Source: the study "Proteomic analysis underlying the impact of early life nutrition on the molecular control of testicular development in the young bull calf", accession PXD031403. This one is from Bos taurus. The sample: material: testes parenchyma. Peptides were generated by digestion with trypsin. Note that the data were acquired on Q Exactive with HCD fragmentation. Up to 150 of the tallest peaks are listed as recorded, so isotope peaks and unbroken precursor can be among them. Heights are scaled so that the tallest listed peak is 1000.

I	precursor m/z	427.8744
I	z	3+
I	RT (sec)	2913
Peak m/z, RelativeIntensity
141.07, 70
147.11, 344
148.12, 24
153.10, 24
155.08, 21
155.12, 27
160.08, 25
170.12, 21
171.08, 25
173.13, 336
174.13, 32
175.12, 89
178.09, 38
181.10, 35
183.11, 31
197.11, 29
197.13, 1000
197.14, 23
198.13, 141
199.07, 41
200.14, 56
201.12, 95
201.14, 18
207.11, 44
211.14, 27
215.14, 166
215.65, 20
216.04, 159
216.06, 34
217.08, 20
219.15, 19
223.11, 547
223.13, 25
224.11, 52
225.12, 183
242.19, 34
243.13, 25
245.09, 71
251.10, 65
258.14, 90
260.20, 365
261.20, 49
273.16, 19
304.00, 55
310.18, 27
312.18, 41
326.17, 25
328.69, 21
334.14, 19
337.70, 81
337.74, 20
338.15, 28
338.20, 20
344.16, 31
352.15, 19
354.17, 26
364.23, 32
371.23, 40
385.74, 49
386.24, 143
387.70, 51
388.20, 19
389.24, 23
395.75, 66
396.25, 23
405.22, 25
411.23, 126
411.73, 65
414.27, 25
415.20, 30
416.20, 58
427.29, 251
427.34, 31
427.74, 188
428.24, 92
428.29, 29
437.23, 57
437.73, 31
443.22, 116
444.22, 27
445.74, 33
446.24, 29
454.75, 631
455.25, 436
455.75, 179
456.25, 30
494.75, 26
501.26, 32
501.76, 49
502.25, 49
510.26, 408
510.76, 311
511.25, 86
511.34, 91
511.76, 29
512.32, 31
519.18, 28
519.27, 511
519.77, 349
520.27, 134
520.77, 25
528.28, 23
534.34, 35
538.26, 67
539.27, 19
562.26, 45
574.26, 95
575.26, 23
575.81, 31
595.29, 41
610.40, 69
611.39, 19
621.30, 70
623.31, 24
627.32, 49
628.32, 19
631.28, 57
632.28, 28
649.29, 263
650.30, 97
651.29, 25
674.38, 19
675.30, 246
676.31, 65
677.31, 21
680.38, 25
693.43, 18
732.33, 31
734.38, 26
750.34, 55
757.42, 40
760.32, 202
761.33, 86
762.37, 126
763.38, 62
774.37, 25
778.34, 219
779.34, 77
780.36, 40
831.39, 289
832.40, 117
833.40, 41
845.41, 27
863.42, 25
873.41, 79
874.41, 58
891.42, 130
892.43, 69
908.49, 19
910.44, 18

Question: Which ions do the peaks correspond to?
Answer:
175.12,y1
312.18,y2
443.22,y3
574.26,y4
675.30,y5
338.15,y5 2+
774.37,y6
387.70,y6 2+
831.39,y7
416.20,y7 2+
251.10,b2
352.15,b3
334.14,b3-H2O
223.11,a2
224.11,a2 13C
388.20,y6 2+ 13C
444.22,y3 13C
575.26,y4 13C
676.31,y5 13C
677.31,y5 13C2
832.40,y7 13C
833.40,y7 13C2

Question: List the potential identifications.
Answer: SYTVGVTMMHR 0.99

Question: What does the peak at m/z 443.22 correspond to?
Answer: The peak at m/z 443.22 is the ion y3, which here means the last 3 residues (MHR), charge 1+.